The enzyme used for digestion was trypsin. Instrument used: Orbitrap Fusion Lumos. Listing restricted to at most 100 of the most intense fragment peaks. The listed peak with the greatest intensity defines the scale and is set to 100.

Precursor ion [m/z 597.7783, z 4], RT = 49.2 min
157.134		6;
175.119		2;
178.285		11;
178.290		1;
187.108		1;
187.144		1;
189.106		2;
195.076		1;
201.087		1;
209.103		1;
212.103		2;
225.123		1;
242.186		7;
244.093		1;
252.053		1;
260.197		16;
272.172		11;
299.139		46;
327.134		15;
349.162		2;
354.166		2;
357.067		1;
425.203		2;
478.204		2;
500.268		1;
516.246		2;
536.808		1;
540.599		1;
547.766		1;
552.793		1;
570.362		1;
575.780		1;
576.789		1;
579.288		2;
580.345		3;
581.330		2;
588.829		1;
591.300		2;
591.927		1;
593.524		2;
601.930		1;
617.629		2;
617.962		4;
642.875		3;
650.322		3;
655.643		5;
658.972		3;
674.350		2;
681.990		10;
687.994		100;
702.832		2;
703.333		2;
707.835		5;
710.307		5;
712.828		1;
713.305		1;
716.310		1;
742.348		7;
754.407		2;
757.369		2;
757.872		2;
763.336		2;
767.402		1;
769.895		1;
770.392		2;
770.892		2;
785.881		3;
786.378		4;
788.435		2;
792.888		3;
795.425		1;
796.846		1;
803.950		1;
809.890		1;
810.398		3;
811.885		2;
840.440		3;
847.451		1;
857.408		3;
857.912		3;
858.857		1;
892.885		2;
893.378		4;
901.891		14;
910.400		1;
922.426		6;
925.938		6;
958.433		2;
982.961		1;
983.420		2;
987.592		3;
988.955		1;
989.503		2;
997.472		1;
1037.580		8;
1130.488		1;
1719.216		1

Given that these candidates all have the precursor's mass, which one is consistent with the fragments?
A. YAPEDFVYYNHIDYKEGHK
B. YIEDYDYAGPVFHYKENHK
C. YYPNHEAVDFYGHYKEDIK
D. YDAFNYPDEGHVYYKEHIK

Candidate C: YYPNHEAVDFYGHYKEDIK. Series b and y, matched ions: 2 for A, 1 for B, 17 for C and 3 for D.

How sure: secure
Assignments:
| m/z | ion |
|---|---|
| 201.087 | internal EA |
| 212.103 | internal PN |
| 242.186 | y2-H2O |
| 260.197 | y2 |
| 299.139 | a2 |
| 327.134 | b2 |
| 349.162 | internal PNH |
| 478.204 | internal PNHE |
| 516.246 | y17^4 |
| 576.789 | y9^2 |
| 593.524 | prec-NH3^4 |
| 617.629 | y15^3 |
| 617.962 | y15^3+i |
| 650.322 | y10^2 |
| 655.643 | y16^3 |
| 687.994 | y17^3 |
| 707.835 | y11^2 |
| 710.307 | b17^3 |
| 742.348 | y18^3 |
| 757.369 | y12^2 |
| 757.872 | y12^2+i |
| 792.888 | y13^2 |
| 795.425 | y6 |
| 857.408 | y14^2 |
| 857.912 | y14^2+i |
| 925.938 | y15^2 |
| 982.961 | y16^2 |
| 989.503 | y8 |